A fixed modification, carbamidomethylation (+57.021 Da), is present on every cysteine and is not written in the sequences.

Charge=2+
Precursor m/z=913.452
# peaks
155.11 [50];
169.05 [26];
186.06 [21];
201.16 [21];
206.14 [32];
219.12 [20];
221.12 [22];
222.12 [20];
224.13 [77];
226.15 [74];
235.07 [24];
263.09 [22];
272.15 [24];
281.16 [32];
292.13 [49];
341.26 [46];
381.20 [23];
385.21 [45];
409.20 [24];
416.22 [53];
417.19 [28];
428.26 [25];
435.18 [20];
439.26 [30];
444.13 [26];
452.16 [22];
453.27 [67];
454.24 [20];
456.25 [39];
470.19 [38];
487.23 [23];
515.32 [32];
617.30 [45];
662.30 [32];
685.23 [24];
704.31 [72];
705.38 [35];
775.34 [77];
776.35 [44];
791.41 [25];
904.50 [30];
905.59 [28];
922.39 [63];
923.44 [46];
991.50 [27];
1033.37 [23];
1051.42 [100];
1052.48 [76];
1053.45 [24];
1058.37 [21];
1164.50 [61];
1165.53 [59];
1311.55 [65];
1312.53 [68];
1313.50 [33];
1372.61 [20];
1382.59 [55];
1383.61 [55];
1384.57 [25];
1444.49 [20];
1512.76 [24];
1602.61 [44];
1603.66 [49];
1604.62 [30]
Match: SK(+8.01)GYAFIEFASFEDAK(+8.01)
Estimated confidence: 99%
Competing matches: none close
Formula: C73[13C]12H120N14[15N]4O26
Monoisotopic mass: 1824.8905 Da
Share of listed intensity explained: 57%
Bond coverage: 13 of 15
Organism: Homo sapiens
Fragment matches:
* 155.11 = y1
* 206.14 = b2-H2O
* 224.13 = b2
* 226.15 = y2
* 263.09 = b3-H2O
* 281.16 = b3
* 341.26 = y3
* 416.22 = a4
* 444.13 = b4
* 452.16 = y4-H2O
* 470.19 = y4
* 487.23 = a5
* 515.32 = b5
* 617.30 = y5
* 662.30 = b6
* 704.31 = y6
* 705.38 = y6 isotope
* 775.34 = y7 or b7
* 922.39 = y8
* 923.44 = y8 isotope
* 1033.37 = y9-H2O
* 1051.42 = y9
* 1052.48 = y9 isotope
* 1164.50 = y10
* 1311.55 = y11
* 1382.59 = y12
* 1383.61 = y12 isotope
* 1602.61 = y14
* 1603.66 = y14 isotope

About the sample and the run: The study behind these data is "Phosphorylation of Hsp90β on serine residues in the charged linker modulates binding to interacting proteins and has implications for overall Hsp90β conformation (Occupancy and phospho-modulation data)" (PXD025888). Species of origin: Homo sapiens. The peptides were measured on Orbitrap Fusion. Fragment masses are of low resolution, good to about 0.5 m/z.